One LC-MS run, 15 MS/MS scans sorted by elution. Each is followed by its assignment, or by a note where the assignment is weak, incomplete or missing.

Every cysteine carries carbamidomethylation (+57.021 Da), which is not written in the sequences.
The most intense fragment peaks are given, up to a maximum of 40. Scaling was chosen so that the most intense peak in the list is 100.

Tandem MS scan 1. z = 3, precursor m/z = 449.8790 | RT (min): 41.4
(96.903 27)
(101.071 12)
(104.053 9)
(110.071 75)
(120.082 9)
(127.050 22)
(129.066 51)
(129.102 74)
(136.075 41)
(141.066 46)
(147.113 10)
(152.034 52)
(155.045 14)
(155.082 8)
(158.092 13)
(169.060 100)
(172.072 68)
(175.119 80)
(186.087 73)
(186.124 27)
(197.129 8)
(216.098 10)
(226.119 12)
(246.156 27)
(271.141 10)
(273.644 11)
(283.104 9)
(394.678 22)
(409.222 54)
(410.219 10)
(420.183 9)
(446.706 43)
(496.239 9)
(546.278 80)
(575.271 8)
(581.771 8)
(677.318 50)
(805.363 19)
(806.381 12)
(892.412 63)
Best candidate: GQGNVSQMHYAR (confidence 99%)
Mods: none
Formula: C55H86N20O18S
Matched intensity: 68%
Fragment annotation: 101.071 (Imm-Q) | 104.053 (Imm-M) | 110.071 (Imm-H) | 136.075 (Imm-Y) | 158.092 (a2) | 169.060 (b2-NH3) | 172.072 (internal-GN) | 175.119 (y1) | 186.087 (b2) | 216.098 (internal-SQ) | 246.156 (y2) | 271.141 (internal-GNV) | 273.644 (y4++) | 394.678 (y6-NH3++) | 409.222 (y3) | 446.706 (y7++) | 496.239 (y8++) | 546.278 (y4) | 581.771 (y10++) | 677.318 (y5) | 805.363 (y6) | 892.412 (y7)

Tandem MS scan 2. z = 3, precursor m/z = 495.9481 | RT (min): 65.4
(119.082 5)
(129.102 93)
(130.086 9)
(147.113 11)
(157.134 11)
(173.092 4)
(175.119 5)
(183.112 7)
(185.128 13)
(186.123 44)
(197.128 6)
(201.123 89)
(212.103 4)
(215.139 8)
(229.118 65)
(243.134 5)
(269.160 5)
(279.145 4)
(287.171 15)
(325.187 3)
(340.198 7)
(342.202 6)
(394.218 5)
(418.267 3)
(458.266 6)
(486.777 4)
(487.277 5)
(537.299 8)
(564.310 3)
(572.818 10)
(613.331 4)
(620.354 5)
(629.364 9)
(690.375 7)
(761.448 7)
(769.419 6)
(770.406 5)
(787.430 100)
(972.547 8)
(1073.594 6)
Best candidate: VELATGKPGTNTGLK (confidence 99%)
Mods: none
Formula: C64H112N18O22
Matched intensity: 93%
Fragment annotation: 129.102 (y1-H2O) | 130.086 (y1-NH3) | 147.113 (y1) | 157.134 (internal-LA-CO) | 173.092 (internal-AT) | 185.128 (internal-LA) | 186.123 (internal-GK) | 201.123 (a2) | 215.139 (internal-EL-CO) | 229.118 (b2) | 243.134 (internal-EL) | 269.160 (internal-TGK-H2O) | 287.171 (internal-TGK) | 340.198 (internal-GKPG) | 342.202 (b3) | 394.218 (y8++) | 418.267 (y4) | 458.266 (y9++) | 486.777 (y10++) | 487.277 (y10++ 13C) | 537.299 (y11++) | 564.310 (y12-NH3++) | 572.818 (y12++) | 620.354 (y13-H2O++) | 629.364 (y13++) | 690.375 (y7) | 769.419 (y8-H2O) | 770.406 (y8-NH3) | 787.430 (y8) | 972.547 (y10) | 1073.594 (y11)

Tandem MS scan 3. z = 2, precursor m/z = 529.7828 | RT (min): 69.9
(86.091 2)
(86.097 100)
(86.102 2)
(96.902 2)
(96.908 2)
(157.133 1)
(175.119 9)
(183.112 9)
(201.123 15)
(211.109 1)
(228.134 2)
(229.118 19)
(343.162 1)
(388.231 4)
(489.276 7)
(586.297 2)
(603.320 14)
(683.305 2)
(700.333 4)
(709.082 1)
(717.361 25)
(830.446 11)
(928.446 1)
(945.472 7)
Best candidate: IDINNTNVR (confidence 99%)
Mods: none
Formula: C43H75N15O16
Matched intensity: 92%
Fragment annotation: 86.097 (Imm-L/I) | 175.119 (y1) | 201.123 (a2) | 211.109 (b2-H2O) | 228.134 (internal-IN) | 229.118 (b2) | 343.162 (internal-DIN) | 388.231 (y3) | 489.276 (y4) | 586.297 (y5-NH3) | 603.320 (y5) | 700.333 (y6-NH3) | 717.361 (y6) | 830.446 (y7) | 928.446 (y8-NH3) | 945.472 (y8)

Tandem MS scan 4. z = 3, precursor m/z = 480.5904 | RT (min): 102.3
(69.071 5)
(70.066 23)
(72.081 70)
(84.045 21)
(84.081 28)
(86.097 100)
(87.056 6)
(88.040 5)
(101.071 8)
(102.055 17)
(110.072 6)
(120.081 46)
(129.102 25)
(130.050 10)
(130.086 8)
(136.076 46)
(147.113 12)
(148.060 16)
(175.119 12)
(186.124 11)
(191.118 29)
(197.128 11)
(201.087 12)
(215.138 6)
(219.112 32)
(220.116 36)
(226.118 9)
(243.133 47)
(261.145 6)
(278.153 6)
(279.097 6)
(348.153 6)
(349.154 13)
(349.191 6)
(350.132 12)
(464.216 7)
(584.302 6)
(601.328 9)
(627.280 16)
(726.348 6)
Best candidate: KSLASNIVYDAMK (confidence 99%)
Mods: none
Formula: C63H106N16O20S
Matched intensity: 49%
Fragment annotation: 72.081 (Imm-V) | 84.081 (Imm-K-NH3) | 86.097 (Imm-L/I) | 87.056 (Imm-N) | 88.040 (Imm-D) | 129.102 (y1-H2O) | 130.086 (y1-NH3) | 136.076 (Imm-Y) | 147.113 (y1) | 278.153 (y2) | 349.191 (y3) | 350.132 (internal-YDA) | 464.216 (y4) | 584.302 (b6-NH3) | 601.328 (b6) | 627.280 (y5) | 726.348 (y6)

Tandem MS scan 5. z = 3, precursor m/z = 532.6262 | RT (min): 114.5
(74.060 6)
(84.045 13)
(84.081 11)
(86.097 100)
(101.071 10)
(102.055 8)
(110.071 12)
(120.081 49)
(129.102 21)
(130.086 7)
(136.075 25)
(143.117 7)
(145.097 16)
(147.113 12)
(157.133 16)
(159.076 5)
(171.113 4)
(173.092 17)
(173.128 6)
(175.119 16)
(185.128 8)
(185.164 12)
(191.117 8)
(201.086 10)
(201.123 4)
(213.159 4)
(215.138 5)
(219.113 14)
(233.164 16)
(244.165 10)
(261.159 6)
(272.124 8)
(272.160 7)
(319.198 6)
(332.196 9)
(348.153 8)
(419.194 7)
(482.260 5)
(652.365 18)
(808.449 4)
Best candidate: TAVITGASSGVGLYTAK (confidence 90%)
Mods: none
Formula: C70H118N18O24
Matched intensity: 58%
Fragment annotation: 74.060 (y1++) | 84.081 (Imm-K-NH3) | 86.097 (Imm-L/I) | 129.102 (y1-H2O) | 130.086 (y1-NH3) | 136.075 (Imm-Y) | 143.117 (internal-AV-CO) | 145.097 (a2) | 147.113 (y1) | 159.076 (internal-TG) | 171.113 (internal-AV) | 173.092 (b2) | 185.164 (internal-VI-CO) | 201.123 (y2-NH3) | 213.159 (internal-VI) | 215.138 (internal-IT) | 244.165 (a3) | 272.160 (b3) | 319.198 (y3) | 482.260 (y4) | 652.365 (y6) | 808.449 (y8)

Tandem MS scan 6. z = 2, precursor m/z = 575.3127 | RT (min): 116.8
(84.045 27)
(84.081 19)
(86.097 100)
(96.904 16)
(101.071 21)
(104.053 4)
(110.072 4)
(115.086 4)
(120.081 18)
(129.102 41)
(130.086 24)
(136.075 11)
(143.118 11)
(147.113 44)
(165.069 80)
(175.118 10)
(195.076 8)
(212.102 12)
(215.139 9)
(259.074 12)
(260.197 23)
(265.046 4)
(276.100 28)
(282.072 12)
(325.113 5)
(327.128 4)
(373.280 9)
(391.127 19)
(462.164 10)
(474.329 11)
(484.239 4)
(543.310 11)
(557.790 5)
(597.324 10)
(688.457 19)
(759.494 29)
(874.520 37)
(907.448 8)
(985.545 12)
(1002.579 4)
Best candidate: M(+15.99)QDAITTLIK (confidence 99%)
Mods: oxidation on M1
Formula: C49H88N12O17S
Matched intensity: 72%
Fragment annotation: 84.045 (Imm-Q-NH3) | 84.081 (Imm-K-NH3) | 86.097 (Imm-L/I) | 101.071 (Imm-Q) | 104.053 (Imm-M) | 129.102 (y1-H2O) | 130.086 (y1-NH3) | 147.113 (y1) | 212.102 (b2-CH4SO) | 215.139 (internal-IT) | 259.074 (b2-NH3) | 260.197 (y2) | 276.100 (b2) | 327.128 (b3-CH4SO) | 373.280 (y3) | 391.127 (b3) | 462.164 (b4) | 474.329 (y4) | 543.310 (prec-CH4SO++) | 688.457 (y6) | 759.494 (y7) | 874.520 (y8) | 985.545 (y9-NH3) | 1002.579 (y9)

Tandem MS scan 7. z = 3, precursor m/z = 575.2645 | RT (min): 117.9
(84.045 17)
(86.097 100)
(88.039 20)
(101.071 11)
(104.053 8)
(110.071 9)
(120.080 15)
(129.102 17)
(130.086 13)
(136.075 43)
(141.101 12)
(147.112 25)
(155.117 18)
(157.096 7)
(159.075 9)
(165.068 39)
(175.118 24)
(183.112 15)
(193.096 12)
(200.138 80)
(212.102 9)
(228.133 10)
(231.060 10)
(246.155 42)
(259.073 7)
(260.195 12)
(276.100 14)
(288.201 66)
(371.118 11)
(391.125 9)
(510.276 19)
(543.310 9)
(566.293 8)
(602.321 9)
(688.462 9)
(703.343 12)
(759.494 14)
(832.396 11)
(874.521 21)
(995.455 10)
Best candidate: NIDDASLYEHYDLR (confidence 90%)
Mods: none
Formula: C75H110N20O27
Matched intensity: 53%
Fragment annotation: 84.045 (Imm-E-H2O) | 86.097 (Imm-L/I) | 88.039 (Imm-D) | 110.071 (Imm-H) | 136.075 (Imm-Y) | 159.075 (internal-AS) | 175.118 (y1) | 200.138 (a2) | 228.133 (b2) | 231.060 (internal-DD) | 288.201 (y2) | 566.293 (y4) | 703.343 (y5) | 832.396 (y6) | 995.455 (y7)

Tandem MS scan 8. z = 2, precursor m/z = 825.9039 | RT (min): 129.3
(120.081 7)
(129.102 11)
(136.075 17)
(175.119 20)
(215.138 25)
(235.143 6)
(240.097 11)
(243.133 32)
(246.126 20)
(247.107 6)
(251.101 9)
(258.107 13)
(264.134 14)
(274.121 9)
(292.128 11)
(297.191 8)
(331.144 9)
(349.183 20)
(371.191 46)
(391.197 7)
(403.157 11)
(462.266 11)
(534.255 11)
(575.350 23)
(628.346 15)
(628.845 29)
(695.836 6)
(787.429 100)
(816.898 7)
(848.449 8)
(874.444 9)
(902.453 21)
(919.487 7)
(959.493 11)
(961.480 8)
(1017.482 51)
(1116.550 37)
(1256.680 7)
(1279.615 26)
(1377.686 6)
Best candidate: IEQYVDDPDLLSSR as its M+1 isotope (confidence 90%)
Mods: none
Formula: C71H112N18O27
Matched intensity: 70%
Fragment annotation: 136.075 (Imm-Y) | 175.119 (y1) | 215.138 (a2) | 240.097 (internal-EQ-H2O) | 243.133 (b2) | 258.107 (internal-EQ) | 264.134 (internal-QY-CO) | 292.128 (internal-QY) | 349.183 (y3) | 371.191 (b3) | 391.197 (internal-QYV) | 462.266 (y4) | 534.255 (b4) | 575.350 (y5) | 787.429 (y7) | 902.453 (y8) | 1017.482 (y9) | 1116.550 (y10) | 1279.615 (y11)

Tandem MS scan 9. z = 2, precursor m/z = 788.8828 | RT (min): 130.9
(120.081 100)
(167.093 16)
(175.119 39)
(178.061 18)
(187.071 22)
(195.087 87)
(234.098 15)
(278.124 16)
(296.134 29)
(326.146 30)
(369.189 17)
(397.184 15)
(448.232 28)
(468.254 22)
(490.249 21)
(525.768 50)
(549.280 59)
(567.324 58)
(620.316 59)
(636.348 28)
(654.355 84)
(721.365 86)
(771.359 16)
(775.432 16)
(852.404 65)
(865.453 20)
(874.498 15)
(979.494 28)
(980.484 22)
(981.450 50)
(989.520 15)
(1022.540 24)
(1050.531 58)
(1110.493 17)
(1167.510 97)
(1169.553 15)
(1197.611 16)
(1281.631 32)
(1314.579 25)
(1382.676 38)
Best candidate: GHTYEDVLASIESR (confidence 90%)
Mods: none
Formula: C67H105N19O25
Matched intensity: 21%
Fragment annotation: 167.093 (a2) | 175.119 (y1) | 195.087 (b2) | 278.124 (b3-H2O) | 296.134 (b3) | 775.432 (y7) | 874.498 (y8) | 989.520 (y9) | 1281.631 (y11) | 1382.676 (y12)
Another precursor seems to contribute: RPDVVSPGGNAFGEEMTATCLR/3 at m/z 788.71, with 369.189 (b3) | 448.232 (y3) | 468.254 (b4) | 549.280 (y4) | 567.324 (b5) | 620.316 (y5) | 654.355 (b6) | 721.365 (y6) | 852.404 (y7) | 865.453 (b9) | 979.494 (b10) | 981.450 (y8) | 1050.531 (b11) | 1110.493 (y9) | 1167.510 (y10) | 1314.579 (y11)

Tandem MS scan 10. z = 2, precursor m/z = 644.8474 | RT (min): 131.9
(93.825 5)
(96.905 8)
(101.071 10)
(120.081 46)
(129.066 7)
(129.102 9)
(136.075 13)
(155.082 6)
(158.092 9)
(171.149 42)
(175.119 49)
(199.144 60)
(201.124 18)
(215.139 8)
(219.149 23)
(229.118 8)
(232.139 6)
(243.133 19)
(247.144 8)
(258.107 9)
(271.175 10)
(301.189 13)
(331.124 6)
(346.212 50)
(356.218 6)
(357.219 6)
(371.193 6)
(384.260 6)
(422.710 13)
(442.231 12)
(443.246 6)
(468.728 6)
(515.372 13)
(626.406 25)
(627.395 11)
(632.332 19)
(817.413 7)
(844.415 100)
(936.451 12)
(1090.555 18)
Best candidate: VVFVPDTAIGDR (confidence 90%)
Mods: none
Formula: C58H93N15O18
Matched intensity: 62%
Fragment annotation: 120.081 (Imm-F) | 158.092 (y1-NH3) | 171.149 (a2) | 175.119 (y1) | 199.144 (b2) | 219.149 (internal-VF-CO) | 247.144 (internal-VF) | 346.212 (b3) | 422.710 (y8++) | 632.332 (y6) | 844.415 (y8) | 1090.555 (y10)

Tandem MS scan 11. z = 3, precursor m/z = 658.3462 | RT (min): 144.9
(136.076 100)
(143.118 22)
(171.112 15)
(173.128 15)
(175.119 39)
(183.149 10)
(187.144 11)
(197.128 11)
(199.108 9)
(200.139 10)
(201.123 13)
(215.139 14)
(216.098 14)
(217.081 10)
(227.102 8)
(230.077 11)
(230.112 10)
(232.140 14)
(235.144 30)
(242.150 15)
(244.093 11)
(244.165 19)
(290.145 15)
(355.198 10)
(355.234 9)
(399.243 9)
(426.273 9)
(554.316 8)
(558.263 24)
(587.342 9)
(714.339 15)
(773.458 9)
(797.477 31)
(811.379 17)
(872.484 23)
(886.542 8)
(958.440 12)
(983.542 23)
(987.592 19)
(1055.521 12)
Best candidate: TQEAVQGYIGEPLTIEPK (confidence 90%)
Mods: none
Formula: C88H141N21O30
Matched intensity: 35%
Fragment annotation: 136.076 (Imm-Y) | 230.112 (b2) | 244.165 (y2) | 355.198 (y3-H2O) | 399.243 (y7++) | 554.316 (internal-PLTIE) | 587.342 (y5) | 714.339 (b7) | 797.477 (y7) | 983.542 (y9)

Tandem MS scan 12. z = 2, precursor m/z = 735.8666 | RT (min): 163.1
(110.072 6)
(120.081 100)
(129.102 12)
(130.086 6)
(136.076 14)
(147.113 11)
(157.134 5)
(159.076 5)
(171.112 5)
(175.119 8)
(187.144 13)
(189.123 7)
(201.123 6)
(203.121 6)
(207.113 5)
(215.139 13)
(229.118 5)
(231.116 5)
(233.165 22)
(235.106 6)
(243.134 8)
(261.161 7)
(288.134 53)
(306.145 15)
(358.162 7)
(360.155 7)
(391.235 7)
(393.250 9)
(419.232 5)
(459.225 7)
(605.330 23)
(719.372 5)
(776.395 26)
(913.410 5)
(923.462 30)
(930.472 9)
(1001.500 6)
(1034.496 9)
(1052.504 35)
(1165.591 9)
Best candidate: ASFIEFGNPDFVK (confidence 99%)
Mods: none
Formula: C70H99N15O20
Matched intensity: 81%
Fragment annotation: 120.081 (Imm-F) | 129.102 (y1-H2O) | 130.086 (y1-NH3) | 147.113 (y1) | 159.076 (b2) | 207.113 (internal-SF-CO) | 215.139 (internal-IE-CO) | 233.165 (internal-FI-CO) | 235.106 (internal-SF) | 243.134 (internal-IE) | 261.161 (internal-FI) | 288.134 (b3-H2O) | 306.145 (b3) | 360.155 (internal-PDF) | 391.235 (a4) | 393.250 (y3) | 419.232 (b4) | 459.225 (internal-PDFV) | 605.330 (y5) | 719.372 (y6) | 776.395 (y7) | 923.462 (y8) | 1034.496 (y9-H2O) | 1052.504 (y9) | 1165.591 (y10)

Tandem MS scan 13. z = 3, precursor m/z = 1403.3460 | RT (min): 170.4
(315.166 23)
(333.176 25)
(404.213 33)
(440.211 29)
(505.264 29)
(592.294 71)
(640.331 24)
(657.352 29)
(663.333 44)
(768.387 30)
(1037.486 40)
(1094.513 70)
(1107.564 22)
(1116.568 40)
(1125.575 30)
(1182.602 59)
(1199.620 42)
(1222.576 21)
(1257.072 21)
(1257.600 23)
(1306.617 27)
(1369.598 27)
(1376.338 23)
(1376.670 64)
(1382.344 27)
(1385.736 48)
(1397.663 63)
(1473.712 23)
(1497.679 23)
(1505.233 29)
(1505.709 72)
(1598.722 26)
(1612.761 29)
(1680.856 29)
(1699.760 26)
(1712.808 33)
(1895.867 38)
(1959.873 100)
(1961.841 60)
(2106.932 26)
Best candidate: QLTDKSQSLVDGAAQAVYNKFPYTTQMQGPNYASTAEGK (confidence 60%)
Fragment annotation: 315.166 (y3-H2O) | 333.176 (y3) | 404.213 (y4) | 440.211 (b4-H2O) | 505.264 (y5) | 592.294 (y6) | 663.333 (y7) | 1037.486 (y10) | 1094.513 (y11) | 1222.576 (y12) | 1397.663 (y25++)

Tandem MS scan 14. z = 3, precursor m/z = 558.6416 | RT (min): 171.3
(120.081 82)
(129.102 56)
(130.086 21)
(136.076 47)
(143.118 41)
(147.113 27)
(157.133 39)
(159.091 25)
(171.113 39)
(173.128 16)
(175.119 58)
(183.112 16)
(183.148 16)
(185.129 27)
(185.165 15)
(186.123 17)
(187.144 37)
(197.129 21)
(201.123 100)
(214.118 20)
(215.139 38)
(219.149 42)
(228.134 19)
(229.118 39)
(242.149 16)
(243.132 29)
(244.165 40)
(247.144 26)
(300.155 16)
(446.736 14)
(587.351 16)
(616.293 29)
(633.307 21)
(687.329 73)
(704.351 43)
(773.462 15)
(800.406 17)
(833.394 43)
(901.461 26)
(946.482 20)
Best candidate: VFAQTLITLAEENPK (confidence 99%)
Mods: none
Formula: C76H124N18O24
Matched intensity: 35%
Fragment annotation: 120.081 (Imm-F) | 129.102 (y1-H2O) | 130.086 (y1-NH3) | 147.113 (y1) | 219.149 (a2) | 244.165 (y2) | 247.144 (b2) | 616.293 (y5) | 687.329 (y6) | 773.462 (b7) | 800.406 (y7) | 901.461 (y8)

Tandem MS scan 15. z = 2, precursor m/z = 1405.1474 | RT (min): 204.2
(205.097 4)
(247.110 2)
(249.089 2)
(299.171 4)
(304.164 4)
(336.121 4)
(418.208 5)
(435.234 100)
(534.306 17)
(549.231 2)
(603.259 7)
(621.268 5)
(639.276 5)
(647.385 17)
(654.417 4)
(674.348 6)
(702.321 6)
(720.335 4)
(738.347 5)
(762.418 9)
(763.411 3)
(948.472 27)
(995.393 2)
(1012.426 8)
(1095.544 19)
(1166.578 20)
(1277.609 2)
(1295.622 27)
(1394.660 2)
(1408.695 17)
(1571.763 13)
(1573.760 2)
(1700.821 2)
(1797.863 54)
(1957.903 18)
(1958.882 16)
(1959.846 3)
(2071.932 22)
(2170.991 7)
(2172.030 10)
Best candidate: GFVSTM(+15.99)VNCPEYIEAFGEDIVPYR (confidence 99%)
Mods: oxidation on M6
Formula: C126H185N29O40S2
Matched intensity: 88%
Fragment annotation: 205.097 (b2) | 247.110 (internal-M(+15.99)V) | 249.089 (internal-TM(+15.99)) | 304.164 (b3) | 336.121 (internal-STM(+15.99)) | 418.208 (y3-NH3) | 435.234 (y3) | 534.306 (y4) | 621.268 (b6-H2O) | 639.276 (b6) | 647.385 (y5) | 674.348 (b7-CH4SO) | 720.335 (b7-H2O) | 738.347 (b7) | 762.418 (y6) | 948.472 (y8) | 995.393 (b9-NH3) | 1012.426 (b9) | 1095.544 (y9) | 1166.578 (y10) | 1277.609 (y11-H2O) | 1295.622 (y11) | 1408.695 (y12) | 1571.763 (y13) | 1700.821 (y14) | 1797.863 (y15) | 1957.903 (y16) | 2071.932 (y17) | 2170.991 (y18)

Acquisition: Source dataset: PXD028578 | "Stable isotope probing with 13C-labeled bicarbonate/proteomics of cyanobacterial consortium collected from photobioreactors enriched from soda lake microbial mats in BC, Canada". Stable isotope probing with 13C-bicarbonate combined with metaproteomics was used to follow carbon transfer from the cyanobacterium Candidatus Phormidium alkaliphilum to heterotrophic members of an alkaliphilic soda-lake consortium. Cultures from a stirred photobioreactor received 2% 13C bicarbonate under a 16:8 h light:dark cycle. Samples were taken initially and at the end of each day and night over two days. Cell pellets lysed in SDT buffer with bead beating and heating; FASP tryptic digestion; nanoLC on 50 cm PepMap C18 column, 260 min gradient, Q Exactive Plus Orbitrap; 13C/12C of peptides by Calis-p. Sample conditions: organism: cyanobacterial consortium (Candidatus Phormidium alkaliphilum with heterotrophic bacteria); material: cell pellet; treatment: 13C-bicarbonate (2% 13C); setting: stirred photobioreactor, 16:8 h light:dark. The peptides come from proteins digested with trypsin. Fragmentation type: HCD.